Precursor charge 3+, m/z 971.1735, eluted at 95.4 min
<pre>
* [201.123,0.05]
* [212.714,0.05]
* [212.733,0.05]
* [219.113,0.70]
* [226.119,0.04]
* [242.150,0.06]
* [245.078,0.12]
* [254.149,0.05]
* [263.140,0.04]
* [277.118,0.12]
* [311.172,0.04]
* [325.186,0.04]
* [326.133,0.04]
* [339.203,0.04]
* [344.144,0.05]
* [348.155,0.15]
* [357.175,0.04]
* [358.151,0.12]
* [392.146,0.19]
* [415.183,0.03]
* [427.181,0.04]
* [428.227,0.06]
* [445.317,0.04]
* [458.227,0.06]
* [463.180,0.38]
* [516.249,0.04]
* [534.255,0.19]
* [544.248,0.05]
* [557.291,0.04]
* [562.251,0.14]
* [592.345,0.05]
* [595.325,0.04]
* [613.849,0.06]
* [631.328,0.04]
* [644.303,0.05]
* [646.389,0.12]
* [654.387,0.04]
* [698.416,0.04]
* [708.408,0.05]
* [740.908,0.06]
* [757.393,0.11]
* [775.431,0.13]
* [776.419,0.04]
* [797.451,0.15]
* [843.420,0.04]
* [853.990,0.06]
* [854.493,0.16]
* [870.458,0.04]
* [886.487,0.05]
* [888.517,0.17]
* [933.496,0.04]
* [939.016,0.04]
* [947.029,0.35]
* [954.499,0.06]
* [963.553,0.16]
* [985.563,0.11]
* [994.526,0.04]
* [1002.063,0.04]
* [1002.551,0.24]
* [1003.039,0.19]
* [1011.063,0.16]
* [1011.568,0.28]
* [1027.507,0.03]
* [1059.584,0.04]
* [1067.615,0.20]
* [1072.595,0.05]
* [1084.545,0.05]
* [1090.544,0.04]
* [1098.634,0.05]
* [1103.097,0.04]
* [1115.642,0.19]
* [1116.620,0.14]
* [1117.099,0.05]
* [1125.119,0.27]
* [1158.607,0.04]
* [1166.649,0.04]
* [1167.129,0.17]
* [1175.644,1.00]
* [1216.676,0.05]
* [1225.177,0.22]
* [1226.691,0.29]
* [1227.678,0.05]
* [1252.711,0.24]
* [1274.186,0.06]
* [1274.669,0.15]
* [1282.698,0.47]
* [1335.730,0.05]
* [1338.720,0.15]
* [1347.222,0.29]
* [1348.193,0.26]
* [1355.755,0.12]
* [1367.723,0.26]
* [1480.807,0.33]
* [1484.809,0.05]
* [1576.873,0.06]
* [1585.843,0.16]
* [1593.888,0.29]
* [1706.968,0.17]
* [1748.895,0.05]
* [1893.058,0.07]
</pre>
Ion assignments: 445.317 is y4, 646.389 is y6, 775.431 is y7, 888.517 is y8, 1115.642 is y10, 1252.711 is y11, 1367.723 is y12, 1480.807 is y13, 740.908 is y13(2+), 1593.888 is y14, 797.451 is y14(2+), 1706.968 is y15, 853.990 is y15(2+), 1893.058 is y16, 947.029 is y16(2+), 1011.063 is y17(2+), 1067.615 is y18(2+), 1125.119 is y19(2+), 1175.644 is y20(2+), 1225.177 is y21(2+), 1282.698 is y22(2+), 1347.222 is y23(2+), 219.113 is b2, 348.155 is b3, 463.180 is b4, 562.251 is b5, 1576.873 is y14-NH3, 1002.063 is y17-H2O(2+), 1002.551 is y17-NH3(2+), 1116.620 is y19-NH3(2+), 1166.649 is y20-H2O(2+), 1167.129 is y20-NH3(2+), 1216.676 is y21-NH3(2+), 1274.186 is y22-NH3(2+), 544.248 is b5-H2O, 534.255 is a5, 201.123 is int VT, 242.150 is int LQ, 245.078 is int EN[+0.9840], 277.118 is int FE, 326.133 is int EN[+0.9840]V-H2O, 344.144 is int EN[+0.9840]V, 357.175 is int DLQ, 392.146 is int FEN[+0.9840], 428.227 is int LQW, 458.227 is int TDLQ, 1011.568 is y17(2+) M+1
Possible sequences:
#1 AFEN[+0.9840]VTDLQWLILDHNLLENSKIKG (secure, 99%)
Mods: deamidation on N4 | Molecular formula: C132H207N33O41 | Share of listed intensity explained: 70% | Backbone bonds with an ion: 18 of 24 | Observed mass: 2910.499 Da | Residues whose order the peaks leave open: A1-F2, N16-L17, N20-S21, K22-G25

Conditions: Source organism: Homo sapiens. Sample conditions: material: lung tissue; clinical group: adjacent non-malignant lung tissue; method: nanoLC-MS/MS, Q Exactive Plus, data-dependent, label-free. Tandem mass spectra were obtained by HCD.